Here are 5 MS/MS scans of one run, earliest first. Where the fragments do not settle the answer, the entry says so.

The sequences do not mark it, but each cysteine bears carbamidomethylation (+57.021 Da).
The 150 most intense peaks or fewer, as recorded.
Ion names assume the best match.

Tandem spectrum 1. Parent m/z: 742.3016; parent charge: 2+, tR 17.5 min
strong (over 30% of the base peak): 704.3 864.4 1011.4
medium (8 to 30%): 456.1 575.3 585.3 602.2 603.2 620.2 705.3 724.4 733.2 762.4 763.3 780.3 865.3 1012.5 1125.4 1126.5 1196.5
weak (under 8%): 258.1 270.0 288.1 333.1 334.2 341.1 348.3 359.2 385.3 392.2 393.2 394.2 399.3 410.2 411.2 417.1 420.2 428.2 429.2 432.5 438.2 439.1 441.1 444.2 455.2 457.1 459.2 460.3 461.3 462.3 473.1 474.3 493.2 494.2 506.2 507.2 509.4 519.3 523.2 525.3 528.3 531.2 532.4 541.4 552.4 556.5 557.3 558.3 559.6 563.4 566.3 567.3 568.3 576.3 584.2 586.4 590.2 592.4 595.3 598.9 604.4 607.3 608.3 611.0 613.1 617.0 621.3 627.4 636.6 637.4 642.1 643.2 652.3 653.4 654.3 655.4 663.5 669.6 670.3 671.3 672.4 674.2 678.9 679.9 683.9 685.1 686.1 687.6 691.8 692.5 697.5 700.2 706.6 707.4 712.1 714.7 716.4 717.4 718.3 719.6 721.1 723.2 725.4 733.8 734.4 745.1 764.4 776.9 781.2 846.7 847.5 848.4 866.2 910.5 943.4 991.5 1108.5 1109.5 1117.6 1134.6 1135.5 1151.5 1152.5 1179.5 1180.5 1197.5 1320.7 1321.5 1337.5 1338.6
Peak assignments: 333.1 = y3; 493.2 = y4; 607.3 = y5; 704.3 = y6; 864.4 = y7; 1011.4 = y8; 506.2 = y8++; 1125.4 = y9; 1196.5 = y10; 598.9 = y10++; 288.1 = b3; 359.2 = b4; 473.1 = b5; 620.2 = b6; 780.3 = b7; 991.5 = b9; 1337.5 = b12; 590.2 = y5-NH3; 455.2 = b5-H2O; 456.1 = b5-NH3; 602.2 = b6-H2O; 603.2 = b6-NH3; 762.4 = b7-H2O; 763.3 = b7-NH3; 592.4 = a6; 733.2 = precursor-H2O++; 457.1 = b5-NH3 isotope; 494.2 = y4 isotope; 604.4 = b6-NH3 isotope; 608.3 = y5 isotope; 621.3 = b6 isotope; 705.3 = y6 isotope; 764.4 = b7-NH3 isotope; 781.2 = b7 isotope; 865.3 = y7 isotope; 1012.5 = y8 isotope; 1126.5 = y9 isotope; 1197.5 = y10 isotope; 1338.6 = b12 isotope
Top hit: TGEANFCPNCGQ[+0.9840]K
Est. probability: 98%
Theoretical neutral mass: 1482.5868 Da
Protein: Uncharacterized protein YdjI (ydjI, O34789)
Residues whose order the peaks leave open: T1-E3, G11-Q12

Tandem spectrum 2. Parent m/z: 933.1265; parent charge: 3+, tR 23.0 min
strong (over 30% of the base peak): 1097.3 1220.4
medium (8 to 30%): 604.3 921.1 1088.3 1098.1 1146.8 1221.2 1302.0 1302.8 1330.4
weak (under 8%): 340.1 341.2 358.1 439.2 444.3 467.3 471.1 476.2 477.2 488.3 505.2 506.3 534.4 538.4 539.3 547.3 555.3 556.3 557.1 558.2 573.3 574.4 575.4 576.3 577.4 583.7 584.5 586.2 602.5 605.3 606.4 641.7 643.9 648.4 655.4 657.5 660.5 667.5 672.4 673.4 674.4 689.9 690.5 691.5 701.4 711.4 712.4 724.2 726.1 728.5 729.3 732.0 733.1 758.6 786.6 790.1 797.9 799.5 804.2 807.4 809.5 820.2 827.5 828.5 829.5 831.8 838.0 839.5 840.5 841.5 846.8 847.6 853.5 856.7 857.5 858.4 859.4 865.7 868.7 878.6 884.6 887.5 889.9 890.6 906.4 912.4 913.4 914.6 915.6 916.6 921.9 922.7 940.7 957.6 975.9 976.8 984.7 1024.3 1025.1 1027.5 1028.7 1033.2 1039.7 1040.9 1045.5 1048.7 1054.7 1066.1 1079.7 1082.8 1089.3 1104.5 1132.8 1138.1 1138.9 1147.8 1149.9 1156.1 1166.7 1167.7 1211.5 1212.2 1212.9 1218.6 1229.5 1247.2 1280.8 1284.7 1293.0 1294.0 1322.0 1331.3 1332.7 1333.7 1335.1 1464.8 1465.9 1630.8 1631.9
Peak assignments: 690.5 = y6; 827.5 = y7; 1166.7 = y10; 1464.8 = y13; 733.1 = y13++; 790.1 = y14++; 984.7 = y17++; 1097.3 = y19++; 1146.8 = y20++; 1220.4 = y21++; 1302.0 = y22++; 1330.4 = y23++; 358.1 = b3; 505.2 = b4; 604.3 = b5; 829.5 = b7; 1332.7 = b11; 1630.8 = b14; 340.1 = b3-H2O; 1088.3 = y19-H2O++ or y19-NH3++; 506.3 = b4 isotope; 605.3 = b5 isotope; 691.5 = y6 isotope; 828.5 = y7 isotope; 1167.7 = y10 isotope; 1465.9 = y13 isotope; 1631.9 = b14 isotope
Top hit: HGYFVPQQFNNPSNPEIHRQTTGK with an M+1 precursor
Est. probability: 80%
Not ruled out: HGYFVPQQFNN[+0.9840]PSNPEIHRQTTGK, probability 5%
Protein: Cysteine synthase (cysK, P37887)

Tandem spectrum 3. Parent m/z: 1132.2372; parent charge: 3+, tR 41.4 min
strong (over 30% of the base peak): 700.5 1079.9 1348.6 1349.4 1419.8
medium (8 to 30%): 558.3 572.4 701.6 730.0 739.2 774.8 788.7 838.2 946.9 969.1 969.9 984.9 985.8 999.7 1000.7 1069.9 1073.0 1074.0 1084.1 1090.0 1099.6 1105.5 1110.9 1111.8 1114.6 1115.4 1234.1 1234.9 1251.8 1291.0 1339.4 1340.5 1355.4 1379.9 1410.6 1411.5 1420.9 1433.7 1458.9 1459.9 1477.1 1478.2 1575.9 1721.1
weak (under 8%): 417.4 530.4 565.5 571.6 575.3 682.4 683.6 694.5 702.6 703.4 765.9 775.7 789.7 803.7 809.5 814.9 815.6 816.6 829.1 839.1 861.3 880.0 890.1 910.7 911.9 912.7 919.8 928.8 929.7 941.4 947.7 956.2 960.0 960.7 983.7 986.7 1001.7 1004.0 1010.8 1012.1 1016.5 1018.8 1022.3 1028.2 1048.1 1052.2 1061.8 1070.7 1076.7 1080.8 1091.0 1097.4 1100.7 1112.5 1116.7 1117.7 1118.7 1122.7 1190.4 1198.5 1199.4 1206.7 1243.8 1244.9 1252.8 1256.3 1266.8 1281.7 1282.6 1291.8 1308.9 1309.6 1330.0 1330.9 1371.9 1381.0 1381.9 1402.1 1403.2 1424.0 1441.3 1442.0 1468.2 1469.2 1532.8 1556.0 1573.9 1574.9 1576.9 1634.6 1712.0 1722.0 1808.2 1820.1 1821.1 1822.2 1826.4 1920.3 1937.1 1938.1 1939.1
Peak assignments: 417.4 = y3; 530.4 = y4; 700.5 = y6; 815.6 = y7; 928.8 = y8; 999.7 = y9; 1243.8 = y11; 1371.9 = y12; 1458.9 = y13; 1573.9 = y14; 1721.1 = y15; 1820.1 = y16; 1073.0 = y20++; 946.9 = y26+++; 1477.1 = y27++; 1079.9 = y30+++; 558.3 = b6; 985.8 = b10; 1122.7 = b11; 1251.8 = b12; 1308.9 = b13; 739.2 = b15++; 1575.9 = b16; 788.7 = b16++; 838.2 = b17++; 1937.1 = b19; 969.1 = b19++; 1234.1 = b24++; 1291.0 = b25++; 1348.6 = b26++; 1110.9 = y10-H2O; 1410.6 = y26-H2O++; 1105.5 = b11-NH3; 1339.4 = b26-H2O++; 730.0 = y13++ or b15-H2O++; 701.6 = y6 isotope; 986.7 = b10 isotope; 1111.8 = y10-H2O isotope; 1252.8 = b12 isotope; 1459.9 = y13 isotope; 1574.9 = y14 isotope; 1576.9 = b16 isotope; 1722.0 = y15 isotope; 1821.1 = y16 isotope
Top hit: TGGVQN[+0.9840]GITRHEGPAVVFDSQDEALDGIINRK
Est. probability: 65%
Not ruled out: TGGVQ[+0.9840]NGITRHEGPAVVFDSQDEALDGIINRK, probability 10%
These differ only in where the modification sits.

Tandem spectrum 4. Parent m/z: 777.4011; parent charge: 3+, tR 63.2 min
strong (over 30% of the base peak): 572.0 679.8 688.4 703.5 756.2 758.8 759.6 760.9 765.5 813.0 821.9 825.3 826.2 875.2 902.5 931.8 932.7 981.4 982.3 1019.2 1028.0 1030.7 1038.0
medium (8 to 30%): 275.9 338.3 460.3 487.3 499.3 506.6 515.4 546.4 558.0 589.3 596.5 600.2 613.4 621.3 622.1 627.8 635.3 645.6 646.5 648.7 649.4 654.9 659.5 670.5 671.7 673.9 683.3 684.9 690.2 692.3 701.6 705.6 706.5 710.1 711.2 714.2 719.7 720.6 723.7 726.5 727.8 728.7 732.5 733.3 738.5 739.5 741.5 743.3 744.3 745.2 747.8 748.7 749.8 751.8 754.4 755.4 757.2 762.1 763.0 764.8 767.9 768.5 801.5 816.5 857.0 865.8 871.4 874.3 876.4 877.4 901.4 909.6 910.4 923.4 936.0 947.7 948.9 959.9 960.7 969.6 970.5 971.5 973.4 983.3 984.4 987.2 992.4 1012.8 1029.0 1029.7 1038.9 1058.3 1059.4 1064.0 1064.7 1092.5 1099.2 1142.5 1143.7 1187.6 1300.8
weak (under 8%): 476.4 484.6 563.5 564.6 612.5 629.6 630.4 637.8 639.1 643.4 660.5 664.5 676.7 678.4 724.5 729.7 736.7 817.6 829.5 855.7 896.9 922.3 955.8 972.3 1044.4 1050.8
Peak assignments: 460.3 = y4; 589.3 = y5; 688.4 = y6; 801.5 = y7; 902.5 = y8; 1030.7 = y9; 1143.7 = y10; 487.3 = b5; 600.2 = b6; 1187.6 = b12; 1300.8 = b13; 765.5 = b15++; 821.9 = b16++; 871.4 = b17++; 936.0 = b18++; 813.0 = b16-H2O++; 1019.2 = b20-H2O++ or y19-H2O++; 1028.0 = y19++ or b20++
Top hit: GFAPNLGSNEEALQTIVEAIEK
Est. probability: 99%
Theoretical neutral mass: 2329.1802 Da
Protein: Enolase (eno, P37869)
Residues whose order the peaks leave open: G1-N5, G7-A12, A19-K22

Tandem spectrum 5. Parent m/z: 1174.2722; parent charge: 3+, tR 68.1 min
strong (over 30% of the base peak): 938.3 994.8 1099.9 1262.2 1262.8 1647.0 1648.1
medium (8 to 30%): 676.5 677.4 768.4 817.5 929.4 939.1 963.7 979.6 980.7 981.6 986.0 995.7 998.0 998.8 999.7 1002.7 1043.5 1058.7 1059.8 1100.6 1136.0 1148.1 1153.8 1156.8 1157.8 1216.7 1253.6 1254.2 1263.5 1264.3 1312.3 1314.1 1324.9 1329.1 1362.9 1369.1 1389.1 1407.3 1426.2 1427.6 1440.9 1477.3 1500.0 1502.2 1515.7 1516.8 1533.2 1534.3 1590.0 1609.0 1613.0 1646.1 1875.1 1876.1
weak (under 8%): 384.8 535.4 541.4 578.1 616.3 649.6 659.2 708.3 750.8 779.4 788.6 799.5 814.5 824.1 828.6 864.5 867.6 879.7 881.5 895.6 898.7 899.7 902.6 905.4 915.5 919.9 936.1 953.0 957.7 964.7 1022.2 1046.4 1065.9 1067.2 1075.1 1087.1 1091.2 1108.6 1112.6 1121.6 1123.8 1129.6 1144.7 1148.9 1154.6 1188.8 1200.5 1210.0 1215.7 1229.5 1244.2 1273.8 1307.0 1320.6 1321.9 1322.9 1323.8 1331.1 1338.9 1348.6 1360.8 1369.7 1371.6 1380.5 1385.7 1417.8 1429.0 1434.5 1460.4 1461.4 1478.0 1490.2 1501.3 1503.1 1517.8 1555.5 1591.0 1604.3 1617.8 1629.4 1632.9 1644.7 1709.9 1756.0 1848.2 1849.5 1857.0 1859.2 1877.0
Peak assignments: 676.5 = y6; 1058.7 = y10; 1216.7 = y12; 1875.1 = y18; 938.3 = y18++; 994.8 = y19++; 1099.9 = y21++; 1156.8 = y22++; 1262.2 = y24++; 1369.1 = y26++; 899.7 = b9; 998.8 = b10; 1323.8 = b13; 1647.0 = b16; 1002.7 = b19++; 1609.0 = b31++; 1613.0 = y16-H2O; 768.4 = b8-NH3; 980.7 = b10-H2O; 981.6 = b10-H2O isotope; 999.7 = b10 isotope; 1648.1 = b16 isotope; 1876.1 = y18 isotope
Top hit: ITVSN[+0.9840]GVLNVPNNPIIPFIEGDGTGPDIWNAASK
Est. probability: 50%
Not ruled out: ITVSNGVLNVPN[+0.9840]NPIIPFIEGDGTGPDIWNAASK, probability 15%; ITVSNGVLNVPNN[+0.9840]PIIPFIEGDGTGPDIWNAASK, probability 10%; ITVSNGVLN[+0.9840]VPNNPIIPFIEGDGTGPDIWNAASK, probability 10%
These differ only in where the modification sits.
Protein: Isocitrate dehydrogenase [NADP] (icd, P39126)

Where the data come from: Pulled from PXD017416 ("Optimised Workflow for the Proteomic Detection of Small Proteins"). Sample organism: Bacillus subtilis subsp. subtilis str. 168. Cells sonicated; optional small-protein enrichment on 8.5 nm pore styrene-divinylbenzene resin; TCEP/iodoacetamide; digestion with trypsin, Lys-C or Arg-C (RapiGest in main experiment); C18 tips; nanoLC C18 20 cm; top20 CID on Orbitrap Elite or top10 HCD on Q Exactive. Sample conditions: strain: 168 trp+; material: cells (intracellular proteins); extract: Lys-C digest; method: LTQ Orbitrap Elite, CID. Protein cleavage by trypsin. Fragmentation technique: CID. Low-resolution MS/MS; allow 0.5 m/z on fragment masses.